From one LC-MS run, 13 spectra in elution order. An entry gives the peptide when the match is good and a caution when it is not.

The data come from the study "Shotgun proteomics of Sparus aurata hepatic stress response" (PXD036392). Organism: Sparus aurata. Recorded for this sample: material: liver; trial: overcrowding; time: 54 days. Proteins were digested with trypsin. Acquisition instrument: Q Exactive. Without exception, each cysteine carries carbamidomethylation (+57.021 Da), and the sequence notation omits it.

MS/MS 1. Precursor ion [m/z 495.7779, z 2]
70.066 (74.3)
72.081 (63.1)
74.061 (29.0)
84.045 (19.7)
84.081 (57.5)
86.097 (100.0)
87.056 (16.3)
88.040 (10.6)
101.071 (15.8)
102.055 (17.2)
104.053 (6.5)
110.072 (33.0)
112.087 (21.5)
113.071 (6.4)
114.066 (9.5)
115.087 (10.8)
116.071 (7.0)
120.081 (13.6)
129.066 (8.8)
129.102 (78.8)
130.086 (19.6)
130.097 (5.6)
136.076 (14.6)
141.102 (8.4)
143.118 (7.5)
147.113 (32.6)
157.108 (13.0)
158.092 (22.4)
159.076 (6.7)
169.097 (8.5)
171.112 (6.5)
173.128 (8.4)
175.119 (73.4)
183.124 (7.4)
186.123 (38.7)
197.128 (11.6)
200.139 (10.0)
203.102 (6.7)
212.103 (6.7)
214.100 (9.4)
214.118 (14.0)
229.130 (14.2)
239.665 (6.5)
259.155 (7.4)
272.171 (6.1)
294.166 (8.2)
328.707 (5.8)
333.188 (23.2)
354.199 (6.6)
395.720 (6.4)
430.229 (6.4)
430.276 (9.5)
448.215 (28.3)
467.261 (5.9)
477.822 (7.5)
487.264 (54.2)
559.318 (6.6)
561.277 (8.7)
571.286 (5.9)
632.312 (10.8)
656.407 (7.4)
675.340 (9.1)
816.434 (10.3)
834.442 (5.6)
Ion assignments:
175.119  y_1 +R
430.276  y_4 +AIA
559.318  y_5 +E
834.442  y_7 +FQ
561.277  b_4
632.312  b_5 +A
816.434  b_7 +IA
157.108  y_1-H2O
158.092  y_1-NH3
229.130  y_2-NH3
487.264  precursor-NH3++
84.045  E-H2O immonium
86.097  L/I immonium
101.071  Q immonium
102.055  E immonium
112.087  R-NH3 immonium
120.081  F immonium
Candidate sequences:
- RFQEAIAR: confident

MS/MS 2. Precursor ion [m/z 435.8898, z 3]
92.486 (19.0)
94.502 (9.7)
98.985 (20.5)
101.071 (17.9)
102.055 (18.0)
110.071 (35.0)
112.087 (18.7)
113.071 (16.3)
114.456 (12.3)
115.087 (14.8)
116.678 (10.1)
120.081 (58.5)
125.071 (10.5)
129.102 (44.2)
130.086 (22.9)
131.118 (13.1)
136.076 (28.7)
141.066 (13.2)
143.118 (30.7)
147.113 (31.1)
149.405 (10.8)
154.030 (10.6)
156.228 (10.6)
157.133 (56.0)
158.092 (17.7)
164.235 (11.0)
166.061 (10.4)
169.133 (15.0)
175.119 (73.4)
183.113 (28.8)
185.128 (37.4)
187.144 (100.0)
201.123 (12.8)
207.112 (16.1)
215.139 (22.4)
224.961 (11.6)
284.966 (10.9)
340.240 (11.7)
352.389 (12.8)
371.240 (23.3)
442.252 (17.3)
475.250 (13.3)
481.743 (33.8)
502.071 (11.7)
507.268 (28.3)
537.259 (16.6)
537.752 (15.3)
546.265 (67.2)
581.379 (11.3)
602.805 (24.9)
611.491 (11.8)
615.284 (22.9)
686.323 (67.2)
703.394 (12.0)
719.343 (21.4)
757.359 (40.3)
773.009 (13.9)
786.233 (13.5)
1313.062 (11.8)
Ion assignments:
175.119  y_1 +R
507.268  y_4 +FNA
719.343  y_6 +PD
481.743  y_8++ +SR
546.265  y_9++ +E
602.805  y_10++ +L
215.139  b_2 +TL
158.092  y_1-NH3
537.259  y_9-H2O++
537.752  y_9-NH3++
187.144  a_2
102.055  E immonium
112.087  R-NH3 immonium
120.081  F immonium
Candidate sequences:
- TLESRPDFNAR: confident

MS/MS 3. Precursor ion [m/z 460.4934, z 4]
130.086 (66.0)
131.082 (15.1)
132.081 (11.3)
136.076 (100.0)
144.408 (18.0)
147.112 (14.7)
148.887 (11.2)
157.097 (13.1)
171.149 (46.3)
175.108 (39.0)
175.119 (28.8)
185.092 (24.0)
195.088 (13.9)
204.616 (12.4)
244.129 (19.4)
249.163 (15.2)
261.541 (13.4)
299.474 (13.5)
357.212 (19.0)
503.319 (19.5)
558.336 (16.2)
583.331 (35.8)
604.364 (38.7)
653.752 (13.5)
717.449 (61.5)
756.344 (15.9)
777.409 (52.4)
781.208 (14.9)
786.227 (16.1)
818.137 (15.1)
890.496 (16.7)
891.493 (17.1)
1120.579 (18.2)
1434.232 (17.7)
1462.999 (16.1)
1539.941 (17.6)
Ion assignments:
175.119  y_1 +R
583.331  y_5
777.409  y_7 +GH
890.496  y_8 +I
1120.579  y_10 +TE
357.212  b_4
171.149  a_2
136.076  Y immonium
891.493  y_8 isotope
Candidate sequences:
- VVGTYAQTEIGHGTHLR: probable

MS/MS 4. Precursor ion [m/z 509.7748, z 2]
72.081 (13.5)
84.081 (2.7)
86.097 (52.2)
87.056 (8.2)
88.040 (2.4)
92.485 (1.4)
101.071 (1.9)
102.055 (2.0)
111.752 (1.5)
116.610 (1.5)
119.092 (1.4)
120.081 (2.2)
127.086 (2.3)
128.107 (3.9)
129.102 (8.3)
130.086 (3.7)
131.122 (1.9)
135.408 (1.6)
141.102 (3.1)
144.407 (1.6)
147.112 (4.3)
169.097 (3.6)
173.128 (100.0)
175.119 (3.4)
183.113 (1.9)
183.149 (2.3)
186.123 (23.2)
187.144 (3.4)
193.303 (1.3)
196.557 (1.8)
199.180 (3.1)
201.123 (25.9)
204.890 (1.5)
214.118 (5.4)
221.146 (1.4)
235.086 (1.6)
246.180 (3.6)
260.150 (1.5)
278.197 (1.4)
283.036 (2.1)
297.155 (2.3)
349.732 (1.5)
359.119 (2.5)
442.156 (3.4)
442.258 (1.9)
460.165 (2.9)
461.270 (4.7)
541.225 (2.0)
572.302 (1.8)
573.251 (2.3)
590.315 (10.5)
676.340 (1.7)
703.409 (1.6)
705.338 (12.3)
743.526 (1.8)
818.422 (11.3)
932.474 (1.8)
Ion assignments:
147.112  y_1 +K
246.180  y_2 +V
461.270  y_4 +NT
590.315  y_5 +E
705.338  y_6 +D
818.422  y_7 +L
201.123  b_2 +SL
129.102  y_1-H2O
130.086  y_1-NH3
572.302  y_5-H2O
183.113  b_2-H2O
173.128  a_2
359.119  int(DEN)
460.165  int(DENT)
72.081  V immonium
84.081  K-NH3 immonium
86.097  L/I immonium
87.056  N immonium
88.040  D immonium
102.055  E immonium
Candidate sequences:
- SLLDENTVK: confident

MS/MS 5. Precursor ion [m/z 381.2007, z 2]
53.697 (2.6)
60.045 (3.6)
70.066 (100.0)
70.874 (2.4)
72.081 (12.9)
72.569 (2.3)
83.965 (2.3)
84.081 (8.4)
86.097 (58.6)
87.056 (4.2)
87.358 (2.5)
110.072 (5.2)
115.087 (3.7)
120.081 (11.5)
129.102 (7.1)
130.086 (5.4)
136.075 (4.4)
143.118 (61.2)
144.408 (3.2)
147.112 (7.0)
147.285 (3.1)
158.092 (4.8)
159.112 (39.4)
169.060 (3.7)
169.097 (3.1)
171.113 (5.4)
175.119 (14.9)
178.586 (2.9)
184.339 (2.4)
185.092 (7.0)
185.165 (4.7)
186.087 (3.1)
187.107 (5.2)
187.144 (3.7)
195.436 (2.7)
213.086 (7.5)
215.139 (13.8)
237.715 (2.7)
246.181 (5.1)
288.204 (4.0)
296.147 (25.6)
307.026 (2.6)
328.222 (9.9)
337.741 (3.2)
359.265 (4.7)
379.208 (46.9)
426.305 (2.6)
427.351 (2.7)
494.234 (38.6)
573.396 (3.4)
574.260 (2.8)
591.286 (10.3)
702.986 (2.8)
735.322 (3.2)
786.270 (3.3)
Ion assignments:
175.119  y_1 +R
379.208  y_3 +GF
494.234  y_4 +D
591.286  y_5 +P
296.147  y_5++
171.113  b_2 +GL
158.092  y_1-NH3
574.260  y_5-NH3
143.118  a_2
185.092  int(PD-CO)
213.086  int(PD)
70.066  P immonium
86.097  L/I immonium
120.081  F immonium
Candidate sequences:
- GLPDGFR: probable

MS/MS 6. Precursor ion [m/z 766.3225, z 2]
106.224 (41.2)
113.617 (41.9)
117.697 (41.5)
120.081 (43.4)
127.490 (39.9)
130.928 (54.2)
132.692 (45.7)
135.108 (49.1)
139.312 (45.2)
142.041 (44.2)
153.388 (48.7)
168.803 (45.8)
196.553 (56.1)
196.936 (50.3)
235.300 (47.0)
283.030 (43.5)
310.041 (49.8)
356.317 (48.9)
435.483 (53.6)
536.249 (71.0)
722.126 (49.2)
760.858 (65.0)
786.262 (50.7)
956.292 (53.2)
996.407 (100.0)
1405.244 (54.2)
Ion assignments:
536.249  b_5
Candidate sequences:
- GHVQNMDGMGGSDAR: possible

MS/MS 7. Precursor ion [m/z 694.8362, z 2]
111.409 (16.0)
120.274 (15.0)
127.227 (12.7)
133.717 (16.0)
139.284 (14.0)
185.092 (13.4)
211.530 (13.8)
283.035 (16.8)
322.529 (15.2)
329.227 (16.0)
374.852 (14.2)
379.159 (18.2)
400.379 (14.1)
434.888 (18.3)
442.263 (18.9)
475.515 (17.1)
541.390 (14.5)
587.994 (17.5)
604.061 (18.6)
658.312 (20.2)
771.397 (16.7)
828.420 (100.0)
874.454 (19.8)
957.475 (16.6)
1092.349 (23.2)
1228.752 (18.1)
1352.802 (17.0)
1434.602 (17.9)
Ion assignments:
442.263  b_4
828.420  b_7 +EEQ
Candidate sequences:
- EAKIEEQEEQR: possible

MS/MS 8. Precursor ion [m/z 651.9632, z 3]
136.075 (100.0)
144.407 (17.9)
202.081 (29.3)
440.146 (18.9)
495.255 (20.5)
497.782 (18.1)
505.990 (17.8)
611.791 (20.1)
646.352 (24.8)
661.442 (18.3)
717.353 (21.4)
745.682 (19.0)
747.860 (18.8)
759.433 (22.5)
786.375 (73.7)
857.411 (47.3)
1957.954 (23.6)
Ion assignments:
495.255  y_4
786.375  y_6 +YQ
857.411  y_7 +A
747.860  y_13++
202.081  b_2 +SN
136.075  Y immonium
Candidate sequences:
- SNEEIHAMNAAYQNAYK: probable

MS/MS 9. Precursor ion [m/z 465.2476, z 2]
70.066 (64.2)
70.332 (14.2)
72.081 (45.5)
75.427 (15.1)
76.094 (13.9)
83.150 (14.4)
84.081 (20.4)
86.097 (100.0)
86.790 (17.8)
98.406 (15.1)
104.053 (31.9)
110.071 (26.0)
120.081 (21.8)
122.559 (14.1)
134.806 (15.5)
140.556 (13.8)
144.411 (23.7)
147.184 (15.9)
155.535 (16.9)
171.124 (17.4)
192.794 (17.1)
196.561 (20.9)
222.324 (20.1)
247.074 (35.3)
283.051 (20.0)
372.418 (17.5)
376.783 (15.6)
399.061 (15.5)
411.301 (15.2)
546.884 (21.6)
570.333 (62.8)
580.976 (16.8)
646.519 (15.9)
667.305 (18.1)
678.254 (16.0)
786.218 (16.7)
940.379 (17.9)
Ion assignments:
570.333  y_5
247.074  b_2 +MD
667.305  b_6-NH3
70.066  P immonium
86.097  L/I immonium
104.053  M immonium
Candidate sequences:
- MDLPINAR: probable

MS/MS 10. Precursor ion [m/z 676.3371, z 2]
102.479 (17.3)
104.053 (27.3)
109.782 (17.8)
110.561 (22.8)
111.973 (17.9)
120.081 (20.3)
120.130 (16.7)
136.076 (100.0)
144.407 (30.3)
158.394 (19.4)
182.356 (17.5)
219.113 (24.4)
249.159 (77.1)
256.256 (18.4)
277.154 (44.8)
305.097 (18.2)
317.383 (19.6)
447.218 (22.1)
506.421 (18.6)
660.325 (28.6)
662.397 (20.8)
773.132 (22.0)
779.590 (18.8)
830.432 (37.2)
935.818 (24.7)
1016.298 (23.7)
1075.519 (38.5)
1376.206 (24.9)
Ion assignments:
447.218  y_4
660.325  y_6 +NV
830.432  y_8 +GI
1075.519  y_10 +MN
277.154  b_2 +IY
249.159  a_2
104.053  M immonium
136.076  Y immonium
Candidate sequences:
- IYMNGINVDANK: probable

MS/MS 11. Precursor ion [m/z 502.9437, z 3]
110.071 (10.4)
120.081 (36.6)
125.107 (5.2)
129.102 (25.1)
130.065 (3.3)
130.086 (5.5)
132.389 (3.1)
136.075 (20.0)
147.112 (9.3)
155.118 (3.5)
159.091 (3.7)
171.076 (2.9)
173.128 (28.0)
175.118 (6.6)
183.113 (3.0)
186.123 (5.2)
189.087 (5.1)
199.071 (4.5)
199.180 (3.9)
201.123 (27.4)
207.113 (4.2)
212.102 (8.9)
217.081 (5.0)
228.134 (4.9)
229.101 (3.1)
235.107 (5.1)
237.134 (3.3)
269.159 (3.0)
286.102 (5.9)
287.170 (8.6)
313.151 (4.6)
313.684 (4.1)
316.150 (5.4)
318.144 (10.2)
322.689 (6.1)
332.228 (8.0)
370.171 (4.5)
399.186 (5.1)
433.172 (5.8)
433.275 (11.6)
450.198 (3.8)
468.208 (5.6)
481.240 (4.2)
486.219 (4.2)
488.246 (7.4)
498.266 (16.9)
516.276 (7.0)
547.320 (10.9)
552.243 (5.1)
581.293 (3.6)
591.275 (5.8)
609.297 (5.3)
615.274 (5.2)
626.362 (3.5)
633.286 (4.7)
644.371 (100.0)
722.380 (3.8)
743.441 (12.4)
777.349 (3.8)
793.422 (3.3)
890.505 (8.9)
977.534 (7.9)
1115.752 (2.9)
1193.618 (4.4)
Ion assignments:
147.112  y_1 +K
332.228  y_3 +GK
433.275  y_4 +T
547.320  y_5 +N
644.371  y_6 +P
322.689  y_6++
743.441  y_7 +V
890.505  y_8 +F
977.534  y_9 +S
1193.618  y_11 +DT
201.123  b_2 +LS
129.102  y_1-H2O
130.086  y_1-NH3
626.362  y_6-H2O
313.684  y_6-H2O++
183.113  b_2-H2O
173.128  a_2
171.076  int(TS-H2O)
186.123  int(GK)
189.087  int(TS)
199.071  int(DT-H2O)
207.113  int(SF-CO)
212.102  int(PN)
217.081  int(DT)
235.107  int(SF)
269.159  int(TGK-H2O)
287.170  int(TGK)
313.151  int(PNT)
316.150  int(SLD)
370.171  int(PNTG)
498.266  int(PNTGK)
120.081  F immonium
Candidate sequences:
- LSLDTSFVPNTGKK: confident

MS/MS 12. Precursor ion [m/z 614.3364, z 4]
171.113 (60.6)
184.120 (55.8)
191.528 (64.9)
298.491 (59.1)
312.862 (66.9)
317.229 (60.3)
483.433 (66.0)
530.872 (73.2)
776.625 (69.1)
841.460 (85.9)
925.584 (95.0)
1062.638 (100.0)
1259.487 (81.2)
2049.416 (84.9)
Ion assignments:
925.584  y_8
1062.638  y_9 +H
171.113  b_2 +GI
Candidate sequences:
- GIVGVNSFGFGGSNVHVILRPAEK: possible

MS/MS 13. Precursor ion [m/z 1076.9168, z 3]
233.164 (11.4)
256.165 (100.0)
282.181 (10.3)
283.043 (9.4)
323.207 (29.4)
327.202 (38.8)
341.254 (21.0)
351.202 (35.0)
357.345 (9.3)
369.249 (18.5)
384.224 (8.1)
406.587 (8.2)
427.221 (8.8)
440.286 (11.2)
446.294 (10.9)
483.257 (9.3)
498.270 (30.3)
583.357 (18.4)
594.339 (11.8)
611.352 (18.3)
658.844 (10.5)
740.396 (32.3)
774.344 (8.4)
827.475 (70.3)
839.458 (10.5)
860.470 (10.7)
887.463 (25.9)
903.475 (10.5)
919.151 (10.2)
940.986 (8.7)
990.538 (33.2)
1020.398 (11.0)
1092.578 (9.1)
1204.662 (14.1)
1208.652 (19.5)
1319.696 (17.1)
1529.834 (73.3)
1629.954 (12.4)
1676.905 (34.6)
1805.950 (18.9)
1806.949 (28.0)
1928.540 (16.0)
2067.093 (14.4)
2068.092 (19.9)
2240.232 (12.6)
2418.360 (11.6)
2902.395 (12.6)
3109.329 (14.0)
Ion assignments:
446.294  y_4
583.357  y_5 +H
827.475  y_7 +PF
990.538  y_8 +Y
1204.662  y_10 +TL
1319.696  y_11 +D
1529.834  y_13 +PI
1676.905  y_14 +F
1805.950  y_15 +E
903.475  y_15++
1208.652  y_21++
256.165  b_3 +ALA
369.249  b_4 +I
440.286  b_5 +A
341.254  a_4
351.202  int(PGPV)
384.224  int(AIAQ)
427.221  int(PIDT)
498.270  int(PGPVF)
594.339  int(PFHLV)
611.352  int(PGPVFI)
1806.949  y_15 isotope
Candidate sequences:
- ALAIAQSGTPGPVFIEFPIDTLYPFHLVSK: probable